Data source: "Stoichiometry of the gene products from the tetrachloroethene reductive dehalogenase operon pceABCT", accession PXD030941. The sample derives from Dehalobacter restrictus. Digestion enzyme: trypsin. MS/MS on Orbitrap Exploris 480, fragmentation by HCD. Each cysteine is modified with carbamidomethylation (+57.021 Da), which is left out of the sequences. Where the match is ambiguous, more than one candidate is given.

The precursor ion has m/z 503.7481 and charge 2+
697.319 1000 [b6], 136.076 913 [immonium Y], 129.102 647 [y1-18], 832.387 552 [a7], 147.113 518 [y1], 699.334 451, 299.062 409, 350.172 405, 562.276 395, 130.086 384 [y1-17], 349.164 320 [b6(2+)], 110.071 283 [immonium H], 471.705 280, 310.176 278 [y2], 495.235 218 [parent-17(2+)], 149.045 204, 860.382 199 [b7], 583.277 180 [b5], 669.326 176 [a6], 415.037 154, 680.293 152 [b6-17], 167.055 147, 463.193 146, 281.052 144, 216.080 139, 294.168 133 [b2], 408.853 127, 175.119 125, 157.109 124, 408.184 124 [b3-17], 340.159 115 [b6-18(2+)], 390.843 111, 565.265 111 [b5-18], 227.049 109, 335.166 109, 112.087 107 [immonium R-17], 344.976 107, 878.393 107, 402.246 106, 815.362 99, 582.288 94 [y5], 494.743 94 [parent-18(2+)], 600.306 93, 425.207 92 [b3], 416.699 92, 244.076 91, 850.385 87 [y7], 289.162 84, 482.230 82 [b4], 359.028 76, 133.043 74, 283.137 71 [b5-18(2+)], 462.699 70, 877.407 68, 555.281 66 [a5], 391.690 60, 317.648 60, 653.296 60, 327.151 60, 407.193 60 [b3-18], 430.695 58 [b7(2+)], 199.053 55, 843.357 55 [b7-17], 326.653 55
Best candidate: RHMGTNYK
Reliability: 0.99
Alternatives: none
Modifications: none
Formula: C42H67N15O12S
Precursor error: +0.2 ppm
Share of listed intensity explained: 59%
Backbone bonds with an ion: 7 of 7
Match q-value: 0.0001
Neutral mass: 1005.482 Da